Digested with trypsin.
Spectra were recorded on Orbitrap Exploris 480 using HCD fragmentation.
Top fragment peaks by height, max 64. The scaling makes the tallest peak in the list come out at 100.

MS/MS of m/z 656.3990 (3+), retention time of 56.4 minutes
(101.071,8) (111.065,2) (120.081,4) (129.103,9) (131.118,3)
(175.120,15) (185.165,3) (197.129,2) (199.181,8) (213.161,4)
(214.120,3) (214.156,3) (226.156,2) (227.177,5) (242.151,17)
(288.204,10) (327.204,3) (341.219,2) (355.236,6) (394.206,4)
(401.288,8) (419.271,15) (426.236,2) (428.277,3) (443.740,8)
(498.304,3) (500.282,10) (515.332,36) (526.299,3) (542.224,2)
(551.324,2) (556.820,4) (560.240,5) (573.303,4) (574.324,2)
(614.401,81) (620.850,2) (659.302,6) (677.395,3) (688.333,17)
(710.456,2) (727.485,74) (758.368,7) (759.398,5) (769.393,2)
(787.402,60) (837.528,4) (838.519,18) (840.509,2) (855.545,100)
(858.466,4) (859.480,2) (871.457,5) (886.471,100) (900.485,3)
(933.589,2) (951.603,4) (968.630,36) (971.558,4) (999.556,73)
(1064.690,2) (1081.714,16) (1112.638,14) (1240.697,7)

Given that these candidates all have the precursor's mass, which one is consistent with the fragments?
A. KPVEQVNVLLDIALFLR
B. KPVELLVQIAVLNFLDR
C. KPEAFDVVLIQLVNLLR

KPEAFDVVLIQLVNLLR, choice C.

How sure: 99%
Peak identities: b8 at 886.471, y7 at 855.545, y5 at 614.401, y6 at 727.485, b9 at 999.556, b7 at 787.402, y4 at 515.332, y8 at 968.630, y7-NH3 at 838.519, internal-IQ at 242.151, b6 at 688.333, y9 at 1081.714, y1 at 175.120, b10 at 1112.638, y2 at 288.204, b9^2+ at 500.282, y3 at 401.288, b8^2+ at 443.740, immonium Q at 101.071, internal-LI-CO at 199.181, b11 at 1240.697, internal-PEAFDV at 659.302, internal-LIQ at 355.236, internal-PEAFD at 560.240, internal-LI at 227.177, b10^2+ at 556.820, immonium F at 120.081, b7^2+ at 394.206, b5 at 573.303, y8-NH3 at 951.603, a9 at 971.558, internal-VL at 213.161, y7^2+ at 428.277, internal-VL-CO at 185.165, y4-NH3 at 498.304, internal-IQ-CO at 214.156, a3 at 327.204, b12^2+ at 677.395, internal-VN at 214.120, b11^2+ at 620.850, y9-NH3 at 1064.690, b7-H2O at 769.393, b4 at 426.236, y6-NH3 at 710.456, b2 at 226.156, internal-QLV at 341.219